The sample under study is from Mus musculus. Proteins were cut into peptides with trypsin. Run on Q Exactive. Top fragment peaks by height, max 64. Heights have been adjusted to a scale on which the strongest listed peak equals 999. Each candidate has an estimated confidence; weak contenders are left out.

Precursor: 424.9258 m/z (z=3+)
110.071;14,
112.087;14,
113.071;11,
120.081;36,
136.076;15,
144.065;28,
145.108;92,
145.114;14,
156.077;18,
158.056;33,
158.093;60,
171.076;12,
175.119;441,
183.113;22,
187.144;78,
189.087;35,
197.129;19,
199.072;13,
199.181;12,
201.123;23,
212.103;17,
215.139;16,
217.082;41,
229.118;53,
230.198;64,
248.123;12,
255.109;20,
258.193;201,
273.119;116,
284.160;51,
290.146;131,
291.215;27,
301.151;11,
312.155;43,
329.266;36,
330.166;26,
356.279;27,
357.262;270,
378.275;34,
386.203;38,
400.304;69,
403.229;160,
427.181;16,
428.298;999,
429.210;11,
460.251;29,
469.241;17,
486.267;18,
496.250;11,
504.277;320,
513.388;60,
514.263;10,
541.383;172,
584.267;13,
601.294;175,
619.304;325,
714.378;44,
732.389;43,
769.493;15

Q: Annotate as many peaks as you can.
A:
y1	175.12
y2	290.15
y3	403.23
y4	504.28
y5	619.30
y6	732.39
b1	258.19
b2	357.26
b3	428.30
b4	541.38
b6	769.49
y1-NH3	158.09
y2-NH3	273.12
y3-NH3	386.20
y4-H2O	486.27
y5-H2O	601.29
y5-H2O²⁺	301.15
y6-H2O	714.38
a1	230.20
a2	329.27
a3	400.30
a4	513.39
int(TL-CO)	187.14
int(DT-CO)	189.09
int(TL-H2O)	197.13
int(DT-H2O)	199.07
int(LD-CO)	201.12
int(TL)	215.14
int(DT)	217.08
int(LD)	229.12
int(LDT-H2O)	312.16
int(LDT)	330.17
imm. R-NH3	112.09
whole tag	145.11

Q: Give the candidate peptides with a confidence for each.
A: [iTRAQ4plex]-LVALLDTLDR
Estimated probability: 0.99
Other possibilities: nothing close